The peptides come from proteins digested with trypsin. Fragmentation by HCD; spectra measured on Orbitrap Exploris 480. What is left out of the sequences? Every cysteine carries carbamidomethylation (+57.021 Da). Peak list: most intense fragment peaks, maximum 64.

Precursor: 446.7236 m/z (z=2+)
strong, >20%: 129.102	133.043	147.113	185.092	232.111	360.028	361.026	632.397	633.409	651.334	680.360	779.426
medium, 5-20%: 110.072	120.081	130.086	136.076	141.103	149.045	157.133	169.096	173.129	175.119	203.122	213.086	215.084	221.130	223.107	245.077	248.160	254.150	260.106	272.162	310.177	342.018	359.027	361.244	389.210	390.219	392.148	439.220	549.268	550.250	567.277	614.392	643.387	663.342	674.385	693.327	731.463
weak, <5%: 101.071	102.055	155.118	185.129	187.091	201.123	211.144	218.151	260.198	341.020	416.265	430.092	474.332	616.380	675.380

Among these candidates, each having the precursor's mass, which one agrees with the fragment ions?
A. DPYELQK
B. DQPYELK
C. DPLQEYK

C. b and y ions matched in the spectrum: 4 for A, 3 for B and 7 for C.

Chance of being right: 99%
Matched peaks:
147.113 y1+ +K
310.177 y2+ +Y
439.220 y3+ +E
567.277 y4+ +Q
680.360 y5+ +L
389.210 y6++ +P
213.086 b2+ +DP
129.102 y1-H2O+
130.086 y1-NH3+
549.268 y4-H2O+
550.250 y4-NH3+
185.092 a2+
101.071 imm(Q)
102.055 imm(E)
136.076 imm(Y)